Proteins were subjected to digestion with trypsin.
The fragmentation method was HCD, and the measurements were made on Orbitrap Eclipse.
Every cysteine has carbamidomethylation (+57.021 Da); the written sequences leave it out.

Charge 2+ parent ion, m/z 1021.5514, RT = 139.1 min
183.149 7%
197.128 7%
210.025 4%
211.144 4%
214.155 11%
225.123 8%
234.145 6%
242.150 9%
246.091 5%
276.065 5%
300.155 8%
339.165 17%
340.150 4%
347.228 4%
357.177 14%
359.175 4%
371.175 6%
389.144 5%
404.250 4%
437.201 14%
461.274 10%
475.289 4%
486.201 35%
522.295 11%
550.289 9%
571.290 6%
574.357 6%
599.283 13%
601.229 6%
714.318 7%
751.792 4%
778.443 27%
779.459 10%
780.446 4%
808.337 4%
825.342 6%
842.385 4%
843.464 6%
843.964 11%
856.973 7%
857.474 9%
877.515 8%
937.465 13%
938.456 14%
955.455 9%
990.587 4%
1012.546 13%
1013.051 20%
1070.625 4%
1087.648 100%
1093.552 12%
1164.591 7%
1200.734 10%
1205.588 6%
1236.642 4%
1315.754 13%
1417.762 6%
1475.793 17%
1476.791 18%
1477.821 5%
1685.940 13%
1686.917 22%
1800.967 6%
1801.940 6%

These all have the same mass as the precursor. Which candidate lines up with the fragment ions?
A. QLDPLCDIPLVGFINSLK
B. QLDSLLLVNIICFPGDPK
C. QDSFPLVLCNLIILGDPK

A, namely QLDPLCDIPLVGFINSLK. b and y ions matched in the spectrum: 17 for A, 5 for B and 0 for C.

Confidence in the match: 0.99
Peak labels:
y10: 1087.648
int. DPLC: 486.201
y7: 778.443
precursor-NH3++: 1013.051
y13 M+1: 1476.791
y13: 1475.793
b3-H2O: 339.165
b3: 357.177
b4-NH3: 437.201
precursor-H2O++: 1012.546
y12: 1315.754
int. PLCDI: 599.283
y15: 1685.940
a2: 214.155
y15++ M+1: 843.964
y11: 1200.734
y4: 461.274
b5-NH3: 550.289
b2: 242.150
b8: 955.455
b2-NH3: 225.123
y8: 877.515
int. PL-CO: 183.149
y15++: 843.464
int. PLC: 371.175
y5: 574.357
y16: 1800.967
b7-NH3: 825.342
int. CD: 276.065
int. PL: 211.144
b7: 842.385
b3-NH3: 340.150
y9: 990.587
y3: 347.228
y10-NH3: 1070.625